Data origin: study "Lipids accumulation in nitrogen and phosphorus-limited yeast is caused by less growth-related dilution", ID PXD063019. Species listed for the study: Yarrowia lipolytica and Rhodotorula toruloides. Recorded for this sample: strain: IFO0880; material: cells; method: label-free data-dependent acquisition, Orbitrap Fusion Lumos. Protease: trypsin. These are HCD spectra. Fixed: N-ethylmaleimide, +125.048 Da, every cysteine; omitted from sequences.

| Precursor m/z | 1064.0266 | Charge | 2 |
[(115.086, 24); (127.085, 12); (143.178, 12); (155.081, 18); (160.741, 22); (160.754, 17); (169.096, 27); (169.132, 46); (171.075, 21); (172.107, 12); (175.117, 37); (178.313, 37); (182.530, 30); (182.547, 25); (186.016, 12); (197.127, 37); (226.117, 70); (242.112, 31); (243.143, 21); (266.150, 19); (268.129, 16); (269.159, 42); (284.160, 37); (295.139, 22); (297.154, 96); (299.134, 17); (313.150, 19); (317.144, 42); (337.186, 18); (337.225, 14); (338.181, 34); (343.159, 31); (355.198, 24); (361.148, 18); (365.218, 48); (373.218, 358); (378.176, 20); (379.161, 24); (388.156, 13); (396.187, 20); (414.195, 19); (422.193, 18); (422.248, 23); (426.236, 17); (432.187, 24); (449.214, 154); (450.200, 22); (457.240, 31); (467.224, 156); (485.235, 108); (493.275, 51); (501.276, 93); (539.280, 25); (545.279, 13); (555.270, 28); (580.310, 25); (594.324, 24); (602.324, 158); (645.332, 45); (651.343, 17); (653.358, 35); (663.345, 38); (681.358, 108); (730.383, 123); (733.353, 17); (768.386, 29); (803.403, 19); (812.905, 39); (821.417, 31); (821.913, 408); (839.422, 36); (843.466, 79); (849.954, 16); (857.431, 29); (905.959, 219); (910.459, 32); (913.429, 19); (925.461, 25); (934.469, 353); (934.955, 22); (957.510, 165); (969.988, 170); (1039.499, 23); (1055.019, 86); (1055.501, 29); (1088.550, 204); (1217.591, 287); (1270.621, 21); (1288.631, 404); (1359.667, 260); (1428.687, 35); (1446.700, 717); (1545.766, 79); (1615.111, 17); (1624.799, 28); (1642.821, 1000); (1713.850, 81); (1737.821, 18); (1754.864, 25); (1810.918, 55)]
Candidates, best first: {"STAGPAPVSAAEMNLQTQPTR": "99%"}
PTMs: none
Matched intensity: 86%
Bonds covered: 18 of 20
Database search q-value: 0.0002
Explained peaks: 175.117 [y1], 373.218 [y3], 501.276 [y4], 602.324 [y5], 730.383 [y6], 843.466 [y7], 957.510 [y8], 1088.550 [y9], 1217.591 [y10], 1288.631 [y11], 1359.667 [y12], 1446.700 [y13], 1545.766 [y14], 1642.821 [y15], 821.913 [y15^2], 1713.850 [y16], 857.431 [y16^2], 1810.918 [y17], 905.959 [y17^2], 934.469 [y18^2], 969.988 [y19^2], 317.144 [b4], 414.195 [b5], 485.235 [b6], 681.358 [b8], 768.386 [b9], 839.422 [b10], 910.459 [b11], 1039.499 [b12], 1270.621 [y11-H2O], 1428.687 [y13-H2O], 1624.799 [y15-H2O], 812.905 [y15-H2O^2], 925.461 [y18-H2O^2], 171.075 [b2-H2O], 242.112 [b3-H2O], 299.134 [b4-H2O], 396.187 [b5-H2O], 467.224 [b6-H2O], 663.345 [b8-H2O], 821.417 [b10-H2O], 1737.821 [b18-NH3], 457.240 [a6], 653.358 [a8], 1055.019 [precursor-H2O^2], 127.085 [GP-CO internal], 155.081 [GP internal], 169.096 [PA internal], 169.132 [PV-CO internal], 197.127 [PV internal], 226.117 [QP internal], 266.150 [PAP internal], 284.160 [PVS internal], 297.154 [AGPA internal], 355.198 [APVS internal], 365.218 [PAPV internal], 426.236 [PVSAA internal]